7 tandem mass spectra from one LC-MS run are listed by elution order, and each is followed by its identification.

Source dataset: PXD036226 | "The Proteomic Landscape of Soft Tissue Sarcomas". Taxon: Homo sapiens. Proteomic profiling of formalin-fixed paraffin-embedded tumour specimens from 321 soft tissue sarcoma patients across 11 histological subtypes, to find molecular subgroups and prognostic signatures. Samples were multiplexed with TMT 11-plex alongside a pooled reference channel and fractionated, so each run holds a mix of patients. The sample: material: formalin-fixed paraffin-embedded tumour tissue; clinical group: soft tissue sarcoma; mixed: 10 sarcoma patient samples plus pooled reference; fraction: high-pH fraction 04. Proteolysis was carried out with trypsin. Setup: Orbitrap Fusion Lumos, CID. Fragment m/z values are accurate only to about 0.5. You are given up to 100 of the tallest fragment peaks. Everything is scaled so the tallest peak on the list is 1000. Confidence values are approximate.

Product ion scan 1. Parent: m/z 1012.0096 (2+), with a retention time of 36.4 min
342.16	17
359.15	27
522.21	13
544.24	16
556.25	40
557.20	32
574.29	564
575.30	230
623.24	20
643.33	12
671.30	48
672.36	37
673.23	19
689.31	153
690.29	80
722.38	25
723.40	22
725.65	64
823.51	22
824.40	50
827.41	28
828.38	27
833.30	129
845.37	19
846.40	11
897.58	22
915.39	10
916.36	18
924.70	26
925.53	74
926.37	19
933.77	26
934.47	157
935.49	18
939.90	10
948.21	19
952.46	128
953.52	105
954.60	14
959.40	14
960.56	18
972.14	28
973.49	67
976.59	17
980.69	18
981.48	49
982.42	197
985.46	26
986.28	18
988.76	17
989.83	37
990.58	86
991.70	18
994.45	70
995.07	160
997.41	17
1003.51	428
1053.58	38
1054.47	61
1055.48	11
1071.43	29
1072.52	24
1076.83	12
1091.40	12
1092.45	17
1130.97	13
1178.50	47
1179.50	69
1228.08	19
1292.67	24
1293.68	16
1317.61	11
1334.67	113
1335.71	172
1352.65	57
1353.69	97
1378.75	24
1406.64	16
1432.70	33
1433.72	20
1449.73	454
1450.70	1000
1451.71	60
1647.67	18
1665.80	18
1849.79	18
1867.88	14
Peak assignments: y6 at 574.29, y7 at 689.31, y10 at 1071.43, b3 at 623.24, b4 at 722.38, b5 at 823.51, b6 at 952.46, b8 at 1178.50, b9 at 1334.67, b10 at 1449.73, y6-H2O at 556.25, y7-H2O at 671.30, y8-H2O at 827.41, y10-H2O at 1053.58, y10-NH3 at 1054.47, b6-H2O at 934.47, b10-NH3 at 1432.70, y15^2 or b13^2 at 833.30, y6+i at 575.30, y7+i at 690.29, b6-H2O+i at 935.49, y10-NH3+i at 1055.48, y10+i at 1072.52, b10-NH3+i at 1433.72
Sequence: (tmt)-EYTVTEPERDGASPSR, confident, 99%
Precursor error: +9.4 ppm | Cleavages seen: 7 of 15 | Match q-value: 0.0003

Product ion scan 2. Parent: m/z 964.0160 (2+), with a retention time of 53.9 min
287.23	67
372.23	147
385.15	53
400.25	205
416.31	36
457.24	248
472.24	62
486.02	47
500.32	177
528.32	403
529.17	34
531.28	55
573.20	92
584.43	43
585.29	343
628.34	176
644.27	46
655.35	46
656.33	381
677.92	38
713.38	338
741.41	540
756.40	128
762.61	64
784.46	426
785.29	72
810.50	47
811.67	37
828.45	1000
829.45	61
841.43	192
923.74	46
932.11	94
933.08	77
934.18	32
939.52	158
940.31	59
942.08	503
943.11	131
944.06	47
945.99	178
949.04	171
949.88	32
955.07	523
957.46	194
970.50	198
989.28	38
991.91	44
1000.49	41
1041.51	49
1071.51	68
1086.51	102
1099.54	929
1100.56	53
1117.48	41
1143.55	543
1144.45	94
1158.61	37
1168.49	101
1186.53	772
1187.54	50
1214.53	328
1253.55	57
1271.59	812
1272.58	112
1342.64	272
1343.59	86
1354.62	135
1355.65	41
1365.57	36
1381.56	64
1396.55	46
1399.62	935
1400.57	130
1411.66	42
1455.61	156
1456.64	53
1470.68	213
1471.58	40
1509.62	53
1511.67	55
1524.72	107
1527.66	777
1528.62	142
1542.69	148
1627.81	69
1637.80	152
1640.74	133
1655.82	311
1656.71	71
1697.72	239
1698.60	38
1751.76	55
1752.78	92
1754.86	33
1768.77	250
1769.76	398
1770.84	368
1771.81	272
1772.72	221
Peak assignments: y3 at 385.15, y4 at 472.24, y5 at 573.20, y6 at 644.27, y7 at 741.41, y8 at 828.45, y9 at 957.46, y10 at 1086.51, y11 at 1143.55, y12 at 1214.53, y13 at 1271.59, y14 at 1342.64, y15 at 1399.62, y16 at 1470.68, y17 at 1527.66, y18 at 1640.74, b1 at 287.23, b2 at 400.25, b3 at 457.24, b4 at 528.32, b5 at 585.29, b6 at 656.33, b7 at 713.38, b8 at 784.46, b9 at 841.43, b10 at 970.50, b11 at 1099.54, b12 at 1186.53, b14 at 1354.62, b15 at 1455.61, b16 at 1542.69, b17 at 1655.82, b18 at 1752.78, y8-H2O at 810.50, y9-H2O at 939.52, y13-H2O at 1253.55, y15-H2O at 1381.56, y17-H2O at 1509.62, b12-H2O at 1168.49, b16-H2O at 1524.72, b17-H2O at 1637.80, a2 at 372.23, a4 at 500.32, a6 at 628.34, a8 at 756.40, a11 at 1071.51, a12 at 1158.61, a17 at 1627.81, p-H2O^2 at 955.07, b4+i at 529.17, b8+i at 785.29, y8+i at 829.45, b11+i at 1100.56, y11+i at 1144.45, b12+i at 1187.54, y13+i at 1272.58, y14+i at 1343.59, b14+i at 1355.65, y15+i at 1400.57, b15+i at 1456.64, y16+i at 1471.58, y17+i at 1528.62, b17+i at 1656.71
Sequence: (tmt)-GLGAGAGAGEESPATSLPR, confident, 99%
Precursor error: +8.6 ppm | Cleavages seen: 18 of 18 | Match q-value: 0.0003

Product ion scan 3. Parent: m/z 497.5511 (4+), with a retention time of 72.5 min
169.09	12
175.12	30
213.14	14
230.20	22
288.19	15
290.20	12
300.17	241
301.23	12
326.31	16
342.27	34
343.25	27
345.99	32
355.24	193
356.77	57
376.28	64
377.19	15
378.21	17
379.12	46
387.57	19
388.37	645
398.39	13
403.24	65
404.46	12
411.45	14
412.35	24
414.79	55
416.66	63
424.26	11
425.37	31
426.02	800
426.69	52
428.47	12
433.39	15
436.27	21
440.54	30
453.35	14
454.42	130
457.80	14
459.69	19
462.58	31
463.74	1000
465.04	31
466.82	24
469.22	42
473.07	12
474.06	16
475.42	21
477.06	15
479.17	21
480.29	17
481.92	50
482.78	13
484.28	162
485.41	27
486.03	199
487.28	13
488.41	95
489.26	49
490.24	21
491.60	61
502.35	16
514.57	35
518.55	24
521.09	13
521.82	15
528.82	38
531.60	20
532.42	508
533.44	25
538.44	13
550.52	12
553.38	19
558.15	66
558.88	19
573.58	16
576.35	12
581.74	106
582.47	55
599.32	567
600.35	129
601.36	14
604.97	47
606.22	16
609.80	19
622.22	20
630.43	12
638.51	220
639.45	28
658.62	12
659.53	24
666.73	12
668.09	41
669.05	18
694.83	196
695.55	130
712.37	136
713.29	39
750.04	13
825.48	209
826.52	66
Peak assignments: y1 at 175.12, y3 at 403.24, y5 at 599.32, y6 at 712.37, y7 at 825.48, y12^2 at 695.55, b7^2 at 532.42, b8^2 at 581.74, b8^3 at 388.37, b9^2 at 638.51, b9^3 at 426.02, b10^2 at 694.83, y4-H2O at 484.28, y5^2 or b3^2 at 300.17, b6^2 or b10^3 at 463.74, y4-H2O+i at 485.41, y5+i at 600.35, y6+i at 713.29, y7+i at 826.52
Sequence: (tmt)-RPDSLQHVLLPVLDR, confident, 99%
Precursor error: +8.8 ppm | Cleavages seen: 7 of 14 | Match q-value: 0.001

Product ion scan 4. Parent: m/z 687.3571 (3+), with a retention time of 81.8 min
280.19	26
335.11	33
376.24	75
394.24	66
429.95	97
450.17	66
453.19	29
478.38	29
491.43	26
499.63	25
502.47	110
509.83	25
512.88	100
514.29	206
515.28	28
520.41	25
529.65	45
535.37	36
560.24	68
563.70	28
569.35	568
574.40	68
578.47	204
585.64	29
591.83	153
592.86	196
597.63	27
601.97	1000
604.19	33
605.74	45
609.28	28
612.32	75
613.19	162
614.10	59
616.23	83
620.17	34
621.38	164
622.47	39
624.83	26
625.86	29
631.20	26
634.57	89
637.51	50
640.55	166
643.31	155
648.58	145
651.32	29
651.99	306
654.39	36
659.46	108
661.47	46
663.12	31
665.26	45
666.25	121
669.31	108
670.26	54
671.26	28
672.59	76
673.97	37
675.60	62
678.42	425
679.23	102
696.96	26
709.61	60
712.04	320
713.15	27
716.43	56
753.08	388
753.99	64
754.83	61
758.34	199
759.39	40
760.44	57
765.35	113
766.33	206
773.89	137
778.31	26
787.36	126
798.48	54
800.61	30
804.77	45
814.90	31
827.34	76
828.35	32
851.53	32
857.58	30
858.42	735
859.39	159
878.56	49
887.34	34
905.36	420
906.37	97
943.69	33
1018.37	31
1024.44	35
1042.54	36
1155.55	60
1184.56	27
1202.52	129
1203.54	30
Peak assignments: y4 at 514.29, y5 at 643.31, y6 at 758.34, y7 at 905.36, y8^2 at 509.83, y10 at 1202.52, y10^2 at 601.97, b4 at 716.43, b5 at 787.36, b6 at 858.42, b8 at 1042.54, b9 at 1155.55, b9^2 at 578.47, b10^2 at 651.99, b12^2 at 773.89, y10-H2O^2 at 592.86, b8-H2O^2 at 512.88, b9-H2O^2 or b3-H2O at 569.35, b12-H2O^2 or b12-NH3^2 at 765.35, y4+i at 515.28, b6+i at 859.39, y7+i at 906.37, y10+i at 1203.54
Sequence: (tmt)-VEEEAAPSIFDEPLER, confident, 99%
Precursor error: +8.8 ppm | Cleavages seen: 8 of 15 | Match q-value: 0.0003

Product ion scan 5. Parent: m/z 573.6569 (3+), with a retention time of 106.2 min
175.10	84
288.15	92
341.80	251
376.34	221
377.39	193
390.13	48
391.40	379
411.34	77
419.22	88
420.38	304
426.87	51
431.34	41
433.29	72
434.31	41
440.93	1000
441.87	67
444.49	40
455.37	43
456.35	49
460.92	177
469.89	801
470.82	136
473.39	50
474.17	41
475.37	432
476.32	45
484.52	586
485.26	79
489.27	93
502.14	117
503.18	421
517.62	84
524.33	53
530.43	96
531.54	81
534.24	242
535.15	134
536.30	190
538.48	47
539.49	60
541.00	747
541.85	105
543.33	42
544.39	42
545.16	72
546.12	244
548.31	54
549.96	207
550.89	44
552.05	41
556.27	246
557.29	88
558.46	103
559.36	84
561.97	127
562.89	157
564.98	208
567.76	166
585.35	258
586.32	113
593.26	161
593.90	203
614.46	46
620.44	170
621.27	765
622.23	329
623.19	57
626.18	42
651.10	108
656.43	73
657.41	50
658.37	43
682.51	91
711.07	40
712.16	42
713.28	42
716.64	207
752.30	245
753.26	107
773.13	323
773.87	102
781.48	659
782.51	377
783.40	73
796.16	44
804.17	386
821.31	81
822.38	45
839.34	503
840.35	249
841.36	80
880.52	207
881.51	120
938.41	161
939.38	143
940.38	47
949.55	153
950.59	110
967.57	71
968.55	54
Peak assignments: y1 at 175.10, y2 at 288.15, y3 at 419.22, y4 at 534.24, y5 at 621.27, y6 at 752.30, y7 at 839.34, y7^2 at 420.38, y8 at 938.41, y8^2 at 469.89, b2 at 456.35, b3 at 585.35, b4 at 682.51, b5 at 781.48, b5^2 at 391.40, b6 at 880.52, b6^2 at 440.93, b7 at 967.57, b7^2 at 484.52, b8^2 at 549.96, b9^2 at 593.26, b10^2 at 651.10, b11^2 at 716.64, b12^2 at 773.13, b7-H2O at 949.55, b7-H2O^2 at 475.37, b8-H2O^2 at 541.00, b3+i at 586.32, y5+i at 622.23, y6+i at 753.26, b5+i at 782.51, y7+i at 840.35, b6+i at 881.51, b7-H2O+i at 950.59, b7+i at 968.55
Sequence: (tmt)-LLEPVVSMSDMLR, confident, 99%
Precursor error: +10.4 ppm | Cleavages seen: 11 of 12 | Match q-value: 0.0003

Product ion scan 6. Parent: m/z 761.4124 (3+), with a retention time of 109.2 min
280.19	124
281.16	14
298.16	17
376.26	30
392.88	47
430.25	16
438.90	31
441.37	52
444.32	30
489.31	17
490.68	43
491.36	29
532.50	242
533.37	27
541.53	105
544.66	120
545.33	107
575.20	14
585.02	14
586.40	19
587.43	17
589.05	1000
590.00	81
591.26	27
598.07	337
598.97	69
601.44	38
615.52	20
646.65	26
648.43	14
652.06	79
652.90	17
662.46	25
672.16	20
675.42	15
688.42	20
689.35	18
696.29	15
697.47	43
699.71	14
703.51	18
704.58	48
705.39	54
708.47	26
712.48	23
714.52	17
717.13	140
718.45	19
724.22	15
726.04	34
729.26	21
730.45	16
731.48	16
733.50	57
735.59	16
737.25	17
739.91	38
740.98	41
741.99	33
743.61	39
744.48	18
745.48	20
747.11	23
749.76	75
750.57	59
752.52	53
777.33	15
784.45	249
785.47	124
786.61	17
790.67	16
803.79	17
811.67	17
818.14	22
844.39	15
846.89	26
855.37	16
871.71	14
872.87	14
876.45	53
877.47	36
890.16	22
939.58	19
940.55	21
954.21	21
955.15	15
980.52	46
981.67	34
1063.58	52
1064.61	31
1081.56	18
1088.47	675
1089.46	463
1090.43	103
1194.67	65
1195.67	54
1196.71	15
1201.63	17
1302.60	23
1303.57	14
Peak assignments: y5 at 591.26, y8 at 876.45, y10 at 1088.47, y10^2 at 544.66, y11^2 at 601.44, y12 at 1302.60, b2 at 444.32, b5 at 784.45, b7 at 980.52, b9 at 1194.67, b9^2 at 598.07, b12^2 at 752.52, y6-NH3 at 705.39, b8-H2O at 1063.58, b9-H2O^2 at 589.05, b8^2 or b3 at 541.53, b5+i at 785.47, y8+i at 877.47, b7+i at 981.67, b8-H2O+i at 1064.61, y10+i at 1089.46, b9+i at 1195.67, y12+i at 1303.57
Sequence: (tmt)-TLPGWPVTLPDPGMSLTDR, confident, 99%
Precursor error: +7.6 ppm | Cleavages seen: 8 of 18 | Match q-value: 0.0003

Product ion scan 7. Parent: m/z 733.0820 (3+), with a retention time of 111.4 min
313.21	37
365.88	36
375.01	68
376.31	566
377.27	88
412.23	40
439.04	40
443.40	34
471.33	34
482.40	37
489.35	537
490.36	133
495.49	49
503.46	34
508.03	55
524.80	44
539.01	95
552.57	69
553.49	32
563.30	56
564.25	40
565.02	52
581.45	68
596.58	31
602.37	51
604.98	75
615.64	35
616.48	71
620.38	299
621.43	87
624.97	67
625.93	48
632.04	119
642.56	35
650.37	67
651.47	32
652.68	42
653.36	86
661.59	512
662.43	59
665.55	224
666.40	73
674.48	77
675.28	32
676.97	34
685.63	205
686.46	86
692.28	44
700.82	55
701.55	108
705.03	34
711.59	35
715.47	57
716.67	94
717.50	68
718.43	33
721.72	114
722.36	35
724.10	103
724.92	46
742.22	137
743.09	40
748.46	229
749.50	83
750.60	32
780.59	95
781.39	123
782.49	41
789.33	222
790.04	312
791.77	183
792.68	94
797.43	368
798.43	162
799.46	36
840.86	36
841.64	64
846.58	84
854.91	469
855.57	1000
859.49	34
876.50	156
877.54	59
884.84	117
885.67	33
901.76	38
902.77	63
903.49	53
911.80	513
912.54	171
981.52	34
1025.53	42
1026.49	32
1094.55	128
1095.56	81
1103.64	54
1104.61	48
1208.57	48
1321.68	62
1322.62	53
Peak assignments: y1 at 376.31, y2 at 489.35, y3 at 620.38, y4 at 748.46, y5 at 876.50, y7 at 1103.64, b3 at 563.30, b4 at 650.37, b5 at 797.43, b7 at 981.52, b8 at 1094.55, b9 at 1208.57, b10 at 1321.68, b10^2 at 661.59, b12^2 at 789.33, b13^2 at 854.91, b14^2 at 911.80, y2-H2O at 471.33, y3-H2O at 602.37, y5-NH3 at 859.49, b8-H2O^2 at 539.01, b11-H2O^2 at 716.67, b12-H2O^2 at 780.59, y1+i at 377.27, y2+i at 490.36, y3+i at 621.43, b4+i at 651.47, y4+i at 749.50, b5+i at 798.43, y5+i at 877.54, b8+i at 1095.56, y7+i at 1104.61, b10+i at 1322.62
Sequence: (tmt)-DFASFPSINLQQMLK(tmt), confident, 99%
Precursor error: +10.1 ppm | Cleavages seen: 11 of 14 | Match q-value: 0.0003